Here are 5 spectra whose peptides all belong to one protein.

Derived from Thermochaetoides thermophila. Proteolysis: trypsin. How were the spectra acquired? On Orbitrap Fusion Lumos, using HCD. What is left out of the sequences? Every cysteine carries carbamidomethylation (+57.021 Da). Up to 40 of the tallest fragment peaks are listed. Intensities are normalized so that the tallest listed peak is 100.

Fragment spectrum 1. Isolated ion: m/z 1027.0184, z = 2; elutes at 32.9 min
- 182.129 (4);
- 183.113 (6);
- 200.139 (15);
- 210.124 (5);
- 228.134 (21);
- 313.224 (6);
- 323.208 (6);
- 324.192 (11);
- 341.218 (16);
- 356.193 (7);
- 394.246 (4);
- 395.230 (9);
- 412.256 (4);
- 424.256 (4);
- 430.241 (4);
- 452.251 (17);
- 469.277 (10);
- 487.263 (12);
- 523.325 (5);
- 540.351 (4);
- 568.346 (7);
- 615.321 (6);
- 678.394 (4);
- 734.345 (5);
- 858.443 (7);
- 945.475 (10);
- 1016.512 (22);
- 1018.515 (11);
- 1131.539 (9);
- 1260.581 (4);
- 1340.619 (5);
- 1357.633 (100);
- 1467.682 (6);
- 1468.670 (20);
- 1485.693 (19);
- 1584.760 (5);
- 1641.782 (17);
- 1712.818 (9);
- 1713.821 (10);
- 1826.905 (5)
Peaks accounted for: 430.241 y4, 487.263 y5 +G, 615.321 y6 +Q, 858.443 y9 +GSV, 945.475 y10 +S, 1016.512 y11 +A, 1131.539 y12 +D, 1260.581 y13 +E, 1357.633 y14 +P, 1485.693 y15 +Q, 1584.760 y16 +V, 1641.782 y17 +G, 1712.818 y18 +A, 228.134 b2 +QV, 341.218 b3 +L, 412.256 b4 +A, 469.277 b5 +G, 568.346 b6 +V, 1340.619 y14-NH3, 1467.682 y15-H2O, 1468.670 y15-NH3, 734.345 y15-H2O++, 210.124 b2-H2O, 323.208 b3-H2O, 324.192 b3-NH3, 394.246 b4-H2O, 395.230 b4-NH3, 452.251 b5-NH3, 678.394 b7-H2O, 200.139 a2, 313.224 a3, 540.351 a6, 1018.515 precursor-NH3++, 356.193 int. AGVQ, 1713.821 y18 13C
Assignment: QVLAGVQPEDASGSVQGPTGR
Reliability: confident, 99%
Other contenders: none found

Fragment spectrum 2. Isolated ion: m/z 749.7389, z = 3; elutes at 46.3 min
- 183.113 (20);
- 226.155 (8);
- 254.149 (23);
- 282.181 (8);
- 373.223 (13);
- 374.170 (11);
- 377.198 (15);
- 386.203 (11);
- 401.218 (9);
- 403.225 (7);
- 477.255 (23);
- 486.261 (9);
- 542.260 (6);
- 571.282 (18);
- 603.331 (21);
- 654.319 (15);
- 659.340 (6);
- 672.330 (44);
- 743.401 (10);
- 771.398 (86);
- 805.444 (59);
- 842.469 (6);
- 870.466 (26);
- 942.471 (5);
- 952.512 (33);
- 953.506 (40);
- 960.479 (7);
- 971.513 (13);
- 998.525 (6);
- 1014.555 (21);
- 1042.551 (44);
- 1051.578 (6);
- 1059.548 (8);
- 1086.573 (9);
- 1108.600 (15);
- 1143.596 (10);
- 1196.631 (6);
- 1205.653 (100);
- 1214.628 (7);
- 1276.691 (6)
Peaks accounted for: 805.444 y7, 403.225 y7++, 952.512 y8 +F, 1051.578 y9 +V, 1108.600 y10 +G, 1205.653 y11 +P, 603.331 y11++, 1276.691 y12 +A, 571.282 b5, 672.330 b6 +T, 771.398 b7 +V, 386.203 b7++, 870.466 b8 +V, 971.513 b9 +T, 486.261 b9++, 1042.551 b10 +A, 1196.631 b12 +PG, 654.319 b6-H2O, 377.198 b7-H2O++, 953.506 b9-H2O, 477.255 b9-H2O++, 743.401 a7, 842.469 a8, 1014.555 a10, 254.149 int. PGV, 374.170 int. PFE, 401.218 int. PGVF, 659.340 int. PFESVV
Assignment: RAEVDTVVTAPGVFPFESVVK
Reliability: confident, 99%
Other contenders: none found

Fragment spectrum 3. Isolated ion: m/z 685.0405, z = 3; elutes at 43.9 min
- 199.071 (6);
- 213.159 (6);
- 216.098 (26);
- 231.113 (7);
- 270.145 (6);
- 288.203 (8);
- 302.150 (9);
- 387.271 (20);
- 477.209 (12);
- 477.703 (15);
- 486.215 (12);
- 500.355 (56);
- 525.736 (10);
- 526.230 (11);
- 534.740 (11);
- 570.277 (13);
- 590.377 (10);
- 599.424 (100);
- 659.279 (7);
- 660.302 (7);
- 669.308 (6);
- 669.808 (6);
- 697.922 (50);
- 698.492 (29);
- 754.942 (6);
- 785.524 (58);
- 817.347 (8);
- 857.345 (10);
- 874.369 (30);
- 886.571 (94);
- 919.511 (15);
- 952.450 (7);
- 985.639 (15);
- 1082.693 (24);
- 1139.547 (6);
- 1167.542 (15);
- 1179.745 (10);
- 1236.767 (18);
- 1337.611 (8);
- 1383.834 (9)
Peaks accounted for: 288.203 y2 +LR, 387.271 y3 +V, 500.355 y4 +I, 599.424 y5 +V, 698.492 y6 +V, 785.524 y7 +S, 886.571 y8 +T, 985.639 y9 +V, 1082.693 y10 +P, 1179.745 y11 +P, 590.377 y11++, 1236.767 y12 +G, 1383.834 y13 +F, 919.511 y17++, 216.098 b2 +TN, 817.347 b7, 874.369 b8 +G, 486.215 b9++ +P, 534.740 b10++ +P, 1167.542 b11 +V, 199.071 b2-NH3, 857.345 b8-NH3, 477.209 b9-H2O++, 477.703 b9-NH3++, 525.736 b10-H2O++, 526.230 b10-NH3++, 1337.611 b13-H2O, 669.308 b13-H2O++, 669.808 b13-NH3++, 1139.547 a11, 213.159 int. VI, 302.150 int. FGP
Assignment: TNSETHFGPPVTSVVIVLR
Reliability: confident, 99%
Other contenders: none found

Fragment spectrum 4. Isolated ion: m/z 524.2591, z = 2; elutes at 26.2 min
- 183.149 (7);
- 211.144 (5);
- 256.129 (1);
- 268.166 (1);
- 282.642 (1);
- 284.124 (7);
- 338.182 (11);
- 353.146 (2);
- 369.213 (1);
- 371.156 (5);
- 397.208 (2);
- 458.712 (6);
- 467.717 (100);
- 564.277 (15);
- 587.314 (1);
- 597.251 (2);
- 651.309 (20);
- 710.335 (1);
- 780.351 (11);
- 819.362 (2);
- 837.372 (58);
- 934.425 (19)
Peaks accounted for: 338.182 y2 +YR, 564.277 y4 +PE, 282.642 y4++, 651.309 y5 +S, 780.351 y6 +E, 837.372 y7 +G, 934.425 y8 +P, 467.717 y8++, 211.144 b2 +LP, 268.166 b3 +G, 397.208 b4 +E, 710.335 b7 +SPE, 819.362 y7-H2O, 458.712 y8-H2O++, 183.149 a2, 369.213 a4, 284.124 int. PGE, 371.156 int. PGES, 597.251 int. PGESPE
Assignment: LPGESPEYR
Reliability: confident, 99%
Other contenders: none found

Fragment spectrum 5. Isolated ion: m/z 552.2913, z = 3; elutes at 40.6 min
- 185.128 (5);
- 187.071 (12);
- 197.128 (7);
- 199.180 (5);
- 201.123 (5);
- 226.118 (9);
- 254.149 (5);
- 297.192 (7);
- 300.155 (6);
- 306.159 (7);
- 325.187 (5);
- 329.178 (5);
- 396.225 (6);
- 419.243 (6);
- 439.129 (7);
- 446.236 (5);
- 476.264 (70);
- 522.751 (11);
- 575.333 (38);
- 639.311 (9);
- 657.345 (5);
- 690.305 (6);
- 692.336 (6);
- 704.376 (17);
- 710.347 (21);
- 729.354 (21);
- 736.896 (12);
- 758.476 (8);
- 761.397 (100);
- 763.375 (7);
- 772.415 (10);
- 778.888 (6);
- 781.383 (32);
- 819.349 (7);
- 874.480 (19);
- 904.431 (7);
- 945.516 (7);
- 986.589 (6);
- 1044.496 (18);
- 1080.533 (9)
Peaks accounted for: 306.159 y2 +MR, 419.243 y3 +I, 476.264 y4 +G, 575.333 y5 +V, 704.376 y6 +E, 761.397 y7 +G, 874.480 y8 +L, 945.516 y9 +A, 226.118 b3 +GPA, 325.187 b4 +V, 396.225 b5 +A, 639.311 b8 +GGE, 710.347 b9 +A, 781.383 b10 +A, 1080.533 b13 +LGE, 692.336 b9-H2O, 763.375 b10-H2O, 297.192 a4, 185.128 int. AL, 187.071 int. GE, 300.155 int. LGE
Assignment: GPAVAGGEAALGEVGIMR
Reliability: confident, 99%
Other contenders: none found

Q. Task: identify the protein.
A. AMP-dependent synthetase/ligase domain-containing protein (CTHT_0028540, G0S7R4, Chaetomium thermophilum).

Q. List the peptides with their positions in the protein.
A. LPGESPEYR (65-73), QVLAGVQPEDASGSVQGPTGR (110-130), RAEVDTVVTAPGVFPFESVVK (209-229), TNSETHFGPPVTSVVIVLR (499-517), GPAVAGGEAALGEVGIMR (537-554).

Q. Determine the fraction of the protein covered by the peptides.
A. Sequence coverage is 15% (88 of 574 residues).